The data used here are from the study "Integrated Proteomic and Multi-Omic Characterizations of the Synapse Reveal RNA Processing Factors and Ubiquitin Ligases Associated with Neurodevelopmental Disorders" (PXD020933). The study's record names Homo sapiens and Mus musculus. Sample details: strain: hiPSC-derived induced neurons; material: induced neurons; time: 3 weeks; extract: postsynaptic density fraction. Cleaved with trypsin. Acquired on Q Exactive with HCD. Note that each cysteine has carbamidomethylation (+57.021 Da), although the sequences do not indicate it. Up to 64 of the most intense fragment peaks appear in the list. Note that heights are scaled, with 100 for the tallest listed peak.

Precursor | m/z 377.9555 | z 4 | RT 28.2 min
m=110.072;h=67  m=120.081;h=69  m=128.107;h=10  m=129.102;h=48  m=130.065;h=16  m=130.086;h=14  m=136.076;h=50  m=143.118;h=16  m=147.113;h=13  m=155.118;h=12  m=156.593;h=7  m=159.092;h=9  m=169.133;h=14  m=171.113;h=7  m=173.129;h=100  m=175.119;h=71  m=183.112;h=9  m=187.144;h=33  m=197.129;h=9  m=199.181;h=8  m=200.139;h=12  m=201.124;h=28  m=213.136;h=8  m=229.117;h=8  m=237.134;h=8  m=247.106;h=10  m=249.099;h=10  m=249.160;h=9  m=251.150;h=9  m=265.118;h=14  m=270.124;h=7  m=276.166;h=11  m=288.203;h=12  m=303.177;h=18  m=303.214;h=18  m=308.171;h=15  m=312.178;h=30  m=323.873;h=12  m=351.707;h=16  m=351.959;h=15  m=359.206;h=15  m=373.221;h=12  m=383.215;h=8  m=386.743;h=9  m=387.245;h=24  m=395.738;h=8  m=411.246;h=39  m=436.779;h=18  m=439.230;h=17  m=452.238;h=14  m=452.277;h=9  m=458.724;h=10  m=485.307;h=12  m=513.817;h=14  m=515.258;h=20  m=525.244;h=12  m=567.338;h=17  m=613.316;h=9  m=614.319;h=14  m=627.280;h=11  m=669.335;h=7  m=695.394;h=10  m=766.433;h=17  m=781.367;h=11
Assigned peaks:
y1: 175.12
y2: 312.18
y2(2+): 156.59
y3: 411.25
y5: 567.34
y6: 695.39
y7: 766.43
b2: 201.12
b2-18: 183.11
a2: 173.13
immonium H: 110.07
immonium Y: 136.08
Leading candidate: TVEYLHAQGVVHR, 99%
Modified residues: none | Elemental formula: C67H105N21O19 | Theoretical neutral mass: 1507.7896 Da | Mass error: +2.2 ppm | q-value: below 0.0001 | Residues whose order the peaks leave open: T1-V2, E3-H6, G9-V10